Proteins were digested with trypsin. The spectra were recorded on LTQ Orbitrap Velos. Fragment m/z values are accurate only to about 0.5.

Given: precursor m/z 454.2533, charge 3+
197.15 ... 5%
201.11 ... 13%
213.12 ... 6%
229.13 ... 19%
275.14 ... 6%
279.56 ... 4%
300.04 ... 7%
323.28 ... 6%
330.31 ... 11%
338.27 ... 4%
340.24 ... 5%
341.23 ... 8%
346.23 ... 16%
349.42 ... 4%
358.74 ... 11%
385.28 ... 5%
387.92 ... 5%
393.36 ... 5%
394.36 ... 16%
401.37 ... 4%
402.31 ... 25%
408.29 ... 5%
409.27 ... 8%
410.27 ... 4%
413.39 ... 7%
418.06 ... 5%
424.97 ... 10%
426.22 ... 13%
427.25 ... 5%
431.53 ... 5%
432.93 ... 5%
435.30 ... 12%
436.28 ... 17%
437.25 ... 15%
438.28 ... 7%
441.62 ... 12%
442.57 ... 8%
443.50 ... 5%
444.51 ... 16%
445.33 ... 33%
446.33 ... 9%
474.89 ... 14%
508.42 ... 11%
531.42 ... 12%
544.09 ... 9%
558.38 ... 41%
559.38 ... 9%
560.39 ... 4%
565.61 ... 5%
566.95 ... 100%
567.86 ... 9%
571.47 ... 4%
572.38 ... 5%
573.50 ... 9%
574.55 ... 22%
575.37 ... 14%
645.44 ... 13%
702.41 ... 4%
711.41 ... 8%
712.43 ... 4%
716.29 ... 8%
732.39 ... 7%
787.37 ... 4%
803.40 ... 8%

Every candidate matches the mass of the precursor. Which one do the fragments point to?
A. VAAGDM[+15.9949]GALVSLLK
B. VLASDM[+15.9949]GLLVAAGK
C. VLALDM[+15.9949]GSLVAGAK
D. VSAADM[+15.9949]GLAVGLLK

It's C: VLALDM[+15.9949]GSLVAGAK. How many b and y ions does each candidate match? 3 for A, 9 for B, 13 for C and 2 for D.

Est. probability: 0.99
Explained peaks:
y3: 275.14
y4: 346.23
y5: 445.33
y6: 558.38
y7: 645.44
y7++: 323.28
y8: 702.41
b2: 213.12
b7: 716.29
b7++: 358.74
b8: 803.40
b8++: 402.31
b10++: 508.42
b11++: 544.09
b12++: 572.38
y2-NH3: 201.11
y5 13C: 446.33
y6 13C: 559.38